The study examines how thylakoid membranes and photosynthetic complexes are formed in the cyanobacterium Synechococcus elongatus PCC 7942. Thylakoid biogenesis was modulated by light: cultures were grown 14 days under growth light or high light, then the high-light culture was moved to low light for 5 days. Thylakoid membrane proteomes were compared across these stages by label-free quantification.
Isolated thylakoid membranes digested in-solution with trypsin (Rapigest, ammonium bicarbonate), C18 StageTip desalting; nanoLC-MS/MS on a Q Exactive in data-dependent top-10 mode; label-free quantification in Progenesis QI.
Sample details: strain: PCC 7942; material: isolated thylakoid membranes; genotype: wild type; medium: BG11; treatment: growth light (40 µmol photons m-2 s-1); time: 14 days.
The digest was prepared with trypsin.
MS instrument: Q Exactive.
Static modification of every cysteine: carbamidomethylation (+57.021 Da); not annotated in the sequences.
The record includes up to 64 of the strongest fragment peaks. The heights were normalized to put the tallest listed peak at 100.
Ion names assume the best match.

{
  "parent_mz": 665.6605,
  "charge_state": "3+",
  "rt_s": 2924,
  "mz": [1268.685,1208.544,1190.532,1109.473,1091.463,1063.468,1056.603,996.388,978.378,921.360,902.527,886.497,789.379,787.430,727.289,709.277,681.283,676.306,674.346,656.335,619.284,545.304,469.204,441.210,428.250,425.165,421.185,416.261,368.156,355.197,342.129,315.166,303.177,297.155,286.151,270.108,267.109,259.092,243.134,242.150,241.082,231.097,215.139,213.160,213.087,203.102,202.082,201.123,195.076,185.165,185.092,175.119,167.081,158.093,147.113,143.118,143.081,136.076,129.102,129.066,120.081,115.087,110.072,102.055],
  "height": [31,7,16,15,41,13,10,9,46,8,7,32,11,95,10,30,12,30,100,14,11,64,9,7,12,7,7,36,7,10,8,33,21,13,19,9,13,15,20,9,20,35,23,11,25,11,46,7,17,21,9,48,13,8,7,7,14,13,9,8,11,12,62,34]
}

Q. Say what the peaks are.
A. y1 = 175.119; y2 = 303.177; y3 = 416.261; y4 = 545.304; y5 = 674.346; y6 = 787.430; y7 = 886.497; y9 = 1056.603; y11 = 1268.685; b2 = 259.092; b6 = 727.289; b9 = 996.388; b10 = 1109.473; b11 = 1208.544; y1-NH3 = 158.093; y2-NH3 = 286.151; y5-H2O = 656.335; b2-H2O = 241.082; b3-H2O = 342.129; b6-H2O = 709.277; b8-H2O = 921.360; b9-H2O = 978.378; b10-H2O = 1091.463; b11-H2O = 1190.532; a1 = 102.055; a2 = 231.097; int. PD-CO = 185.092; int. IV-CO = 185.165; int. TT = 203.102; int. PD = 213.087; int. IV = 213.160; int. LE-CO = 215.139; int. LQ = 242.150; int. LE = 243.134; int. EH = 267.109; int. PDG = 270.108; int. TEH = 368.156; int. TTEH = 469.204; H immonium = 110.072

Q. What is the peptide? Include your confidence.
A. EETTEHPDGIVLEELQR (confidence 99%)

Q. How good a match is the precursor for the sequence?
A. Referenced to the computed m/z of 665.6604, the error is +0.2 ppm.

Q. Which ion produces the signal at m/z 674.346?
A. At m/z 674.346: y5, corresponding to the last 5 residues (EELQR), charge 1+.

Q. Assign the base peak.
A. It is y5 at m/z 674.346: the last 5 residues (EELQR), charge 1+.

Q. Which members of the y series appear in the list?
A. y1, y2, y3, y4, y5, y6, y7, y9 and y11.